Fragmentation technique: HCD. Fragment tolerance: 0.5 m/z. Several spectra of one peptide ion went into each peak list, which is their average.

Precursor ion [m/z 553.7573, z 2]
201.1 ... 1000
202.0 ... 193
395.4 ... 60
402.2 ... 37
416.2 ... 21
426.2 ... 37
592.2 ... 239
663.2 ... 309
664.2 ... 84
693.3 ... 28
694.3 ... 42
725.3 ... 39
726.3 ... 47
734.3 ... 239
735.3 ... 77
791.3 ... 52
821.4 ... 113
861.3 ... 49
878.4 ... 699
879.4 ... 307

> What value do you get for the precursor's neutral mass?
1105.500 Da, where the mass equals 2 times (m/z − 1.00728).

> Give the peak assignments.
201.1: a2; 402.2: y8-H2O++; 416.2: a5; 426.2: b5-H2O; 592.2: y5; 663.2: y6; 664.2: y6 isotope; 734.3: y7; 735.3: y7 isotope; 821.4: y8; 861.3: y9-NH3; 878.4: y9; 879.4: y9 isotope

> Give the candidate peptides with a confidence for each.
DIGSAASDSQR
How sure: high, 99%
Other contenders: none in contention

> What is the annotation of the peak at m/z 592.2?
At m/z 592.2 the ion is y5, which denotes the last 5 residues (SDSQR), charge 1+.